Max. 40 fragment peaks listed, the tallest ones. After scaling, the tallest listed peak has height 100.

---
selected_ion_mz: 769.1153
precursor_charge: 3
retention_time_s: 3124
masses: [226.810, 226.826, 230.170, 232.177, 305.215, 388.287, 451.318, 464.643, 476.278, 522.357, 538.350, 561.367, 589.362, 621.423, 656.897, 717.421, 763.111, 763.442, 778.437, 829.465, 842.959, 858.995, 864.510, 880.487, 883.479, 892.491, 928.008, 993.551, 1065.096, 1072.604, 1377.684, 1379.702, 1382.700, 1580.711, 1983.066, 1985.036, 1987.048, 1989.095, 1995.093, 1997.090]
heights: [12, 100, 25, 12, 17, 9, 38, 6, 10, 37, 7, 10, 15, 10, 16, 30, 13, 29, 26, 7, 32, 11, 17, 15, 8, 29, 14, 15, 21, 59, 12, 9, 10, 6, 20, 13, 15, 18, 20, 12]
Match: [TMTpro]-GNLQYK[TMTpro]ENEVAK[TMTpro] - 99%
Calculated mass: 2304.3259 Da | Cleavages seen: 10 of 11 | Source protein: Uncharacterized protein (Bd0739, Q6MPV1) | Species: Bdellovibrio bacteriovorus | Neutral mass: 2304.324 Da | Order not shown by the fragments: G1-N2
Fragment annotation: 305.215 tag ion; 451.318 y1; 476.278 b2; 522.357 y2; 561.367 a3; 589.362 b3; 621.423 y3; 656.897 b6++; 717.421 b4; 763.111 precursor-H2O+++; 763.442 precursor-NH3+++; 778.437 b8++; 842.959 b9++; 858.995 y9++; 864.510 y5; 880.487 b5; 883.479 b10-H2O++; 892.491 b10++; 928.008 b11++; 993.551 y6

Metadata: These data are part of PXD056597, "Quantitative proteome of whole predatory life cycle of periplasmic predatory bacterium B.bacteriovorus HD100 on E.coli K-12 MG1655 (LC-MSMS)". The sample was sourced from Bdellovibrio bacteriovorus HD100. The sample: strain: HD100 and K-12 MG1655; material: cell pellet; genotype: wild type; medium: Ca/HEPES buffer. Proteolytic enzyme: trypsin. Data acquired on Orbitrap Fusion Lumos.